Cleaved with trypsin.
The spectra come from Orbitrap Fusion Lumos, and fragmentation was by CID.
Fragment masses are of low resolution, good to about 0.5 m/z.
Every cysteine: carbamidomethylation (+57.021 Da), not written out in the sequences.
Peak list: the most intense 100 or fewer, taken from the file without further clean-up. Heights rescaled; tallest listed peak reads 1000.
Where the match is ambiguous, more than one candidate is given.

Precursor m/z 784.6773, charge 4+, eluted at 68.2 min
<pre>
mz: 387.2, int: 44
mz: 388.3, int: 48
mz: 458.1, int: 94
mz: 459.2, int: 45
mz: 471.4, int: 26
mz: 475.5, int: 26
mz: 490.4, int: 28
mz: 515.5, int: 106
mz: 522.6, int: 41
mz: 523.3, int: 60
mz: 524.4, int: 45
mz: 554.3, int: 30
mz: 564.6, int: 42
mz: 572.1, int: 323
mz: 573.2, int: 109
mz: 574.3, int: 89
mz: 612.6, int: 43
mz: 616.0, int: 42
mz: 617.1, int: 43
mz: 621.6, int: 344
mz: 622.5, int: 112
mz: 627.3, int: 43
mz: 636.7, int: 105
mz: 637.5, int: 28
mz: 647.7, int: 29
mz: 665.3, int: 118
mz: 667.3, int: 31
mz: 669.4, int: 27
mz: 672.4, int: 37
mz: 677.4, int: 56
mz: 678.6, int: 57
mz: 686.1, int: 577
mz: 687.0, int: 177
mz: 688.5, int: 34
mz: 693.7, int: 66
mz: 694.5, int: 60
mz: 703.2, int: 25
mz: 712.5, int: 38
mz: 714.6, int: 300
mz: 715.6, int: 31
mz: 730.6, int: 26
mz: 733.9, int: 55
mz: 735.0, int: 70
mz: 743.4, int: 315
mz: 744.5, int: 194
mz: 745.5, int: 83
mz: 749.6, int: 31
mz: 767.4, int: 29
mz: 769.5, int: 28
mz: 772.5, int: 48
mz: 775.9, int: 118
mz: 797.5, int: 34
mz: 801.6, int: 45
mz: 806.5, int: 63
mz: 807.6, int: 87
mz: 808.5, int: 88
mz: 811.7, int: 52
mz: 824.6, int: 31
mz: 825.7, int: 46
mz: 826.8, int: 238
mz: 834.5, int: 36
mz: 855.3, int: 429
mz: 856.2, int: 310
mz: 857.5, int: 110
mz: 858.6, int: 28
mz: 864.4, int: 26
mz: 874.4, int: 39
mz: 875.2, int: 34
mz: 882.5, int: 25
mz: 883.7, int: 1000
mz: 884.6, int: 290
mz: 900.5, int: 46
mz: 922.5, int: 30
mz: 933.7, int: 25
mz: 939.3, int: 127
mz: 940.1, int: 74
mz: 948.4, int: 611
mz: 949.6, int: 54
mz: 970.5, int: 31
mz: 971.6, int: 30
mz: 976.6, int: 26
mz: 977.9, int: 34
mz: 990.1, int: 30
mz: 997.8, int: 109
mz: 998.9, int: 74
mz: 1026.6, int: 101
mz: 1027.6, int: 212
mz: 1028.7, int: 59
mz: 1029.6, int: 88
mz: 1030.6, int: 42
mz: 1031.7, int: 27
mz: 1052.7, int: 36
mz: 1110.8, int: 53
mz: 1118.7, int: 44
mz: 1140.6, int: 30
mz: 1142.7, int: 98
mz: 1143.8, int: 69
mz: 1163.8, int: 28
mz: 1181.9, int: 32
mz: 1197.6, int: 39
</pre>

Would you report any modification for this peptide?
No.

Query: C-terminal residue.
K (lysine).

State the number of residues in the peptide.
32 amino acid residues.

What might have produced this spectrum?
  YRPTVALVELVEGGSPLSQLAVSGASGGVHGK (confident)

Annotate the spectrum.
b9(2+)	515.5
y6	554.3
b10(2+)	572.1
b11(2+)	621.6
b12(2+)	686.1
b6	688.5
y8	712.5
b13(2+)	714.6
y9	769.5
b7	801.6
y18(2+)	826.8
y19(2+)	855.3
y20(2+)	883.7
b8	900.5
y21(2+)	948.4
y22(2+)	997.8
y12	1026.6
b9	1029.6
b9+i	1030.6
b10	1142.7
b10+i	1143.8